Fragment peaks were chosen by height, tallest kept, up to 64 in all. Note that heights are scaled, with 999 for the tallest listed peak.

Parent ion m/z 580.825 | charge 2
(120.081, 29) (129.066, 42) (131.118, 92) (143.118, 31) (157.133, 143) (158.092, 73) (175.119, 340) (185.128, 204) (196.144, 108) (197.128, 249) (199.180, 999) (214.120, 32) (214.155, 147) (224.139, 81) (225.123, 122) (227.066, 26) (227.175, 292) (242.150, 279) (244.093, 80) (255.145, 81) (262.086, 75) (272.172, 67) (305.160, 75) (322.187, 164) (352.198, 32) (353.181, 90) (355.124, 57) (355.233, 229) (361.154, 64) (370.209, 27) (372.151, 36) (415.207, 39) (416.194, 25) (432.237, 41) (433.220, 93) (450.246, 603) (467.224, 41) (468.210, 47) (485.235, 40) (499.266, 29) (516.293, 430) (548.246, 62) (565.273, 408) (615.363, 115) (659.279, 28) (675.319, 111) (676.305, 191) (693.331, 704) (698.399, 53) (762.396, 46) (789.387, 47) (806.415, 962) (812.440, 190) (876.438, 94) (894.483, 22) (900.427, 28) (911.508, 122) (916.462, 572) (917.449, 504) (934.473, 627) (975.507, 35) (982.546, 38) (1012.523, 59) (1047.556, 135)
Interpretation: LLQLQDQFR (prob. 99%)
Mods: none; Molecular formula: C52H85N15O15; Theoretical neutral mass: 1159.6350 Da; Explained intensity: 72%; Bonds covered: 8 of 8; Measured neutral mass: 1159.635 Da; Order not shown by the fragments: none
Peak identities:
175.119 y1
322.187 y2
450.246 y3
565.273 y4
693.331 y5
806.415 y6
934.473 y7
1047.556 y8
227.175 b2
355.233 b3
158.092 y1-NH3
305.160 y2-NH3
432.237 y3-H2O
433.220 y3-NH3
548.246 y4-NH3
675.319 y5-H2O
676.305 y5-NH3
789.387 y6-NH3
916.462 y7-H2O
917.449 y7-NH3
199.180 a2
214.155 internal LQ-CO
242.150 internal LQ
244.093 internal QD
370.209 internal QLQ
372.151 internal QDQ
485.235 internal QLQD
120.081 imm(F)

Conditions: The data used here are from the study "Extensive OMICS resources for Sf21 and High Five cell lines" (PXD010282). Organisms in this study: Spodoptera frugiperda and Trichoplusia ni. Experimental condition: strain: Sf21; material: cells; extract: tryptic peptides, high pH reversed-phase prefractionated; method: MaxQuant Andromeda peak list, HCD FTMS. The proteins had been digested by trypsin. The peak lists were processed by MaxQuant, which moves fragments of known charge to their 1+ m/z.